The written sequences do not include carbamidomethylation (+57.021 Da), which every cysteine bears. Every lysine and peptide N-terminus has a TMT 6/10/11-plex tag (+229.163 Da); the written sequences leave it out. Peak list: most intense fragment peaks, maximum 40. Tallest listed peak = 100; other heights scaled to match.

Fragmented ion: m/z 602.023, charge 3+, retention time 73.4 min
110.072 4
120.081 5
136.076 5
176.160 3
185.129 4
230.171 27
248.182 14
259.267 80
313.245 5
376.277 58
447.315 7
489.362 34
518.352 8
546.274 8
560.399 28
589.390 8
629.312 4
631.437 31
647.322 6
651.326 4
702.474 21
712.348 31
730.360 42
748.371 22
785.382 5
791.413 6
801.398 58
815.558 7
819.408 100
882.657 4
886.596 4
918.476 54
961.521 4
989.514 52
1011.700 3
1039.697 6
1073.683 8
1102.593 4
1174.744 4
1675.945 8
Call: GGSDTTAVALAAALK
Confidence: near certain
PTMs: only the fixed ones; Molecular formula: C73[13C]8H140N18[15N]2O25; Calculated monoisotopic mass: 1803.0508 Da; Explained intensity: 73%; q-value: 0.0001; Protein: Aspartokinase 2 (lysC, P08495); Stretches of unproven order: G1-D4
Assigned peaks: 185.129 (int(AL)); 230.171 (cleaved tag); 376.277 (y1); 489.362 (y2); 546.274 (b4); 560.399 (y3); 629.312 (b5-H2O); 631.437 (y4); 647.322 (b5); 702.474 (y5); 730.360 (b6-H2O); 748.371 (b6); 791.413 (a7); 801.398 (b7-H2O); 815.558 (y6); 819.408 (b7); 886.596 (y7); 918.476 (b8); 961.521 (a9); 989.514 (b9); 1102.593 (b10)

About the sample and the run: Taxonomy: Bacillus subtilis PY79. Sample conditions: strain: PY79; material: mature spores; extract: high pH reversed-phase peptide fraction; fraction: 5. For digestion, trypsin was used. MS instrument: Orbitrap Fusion.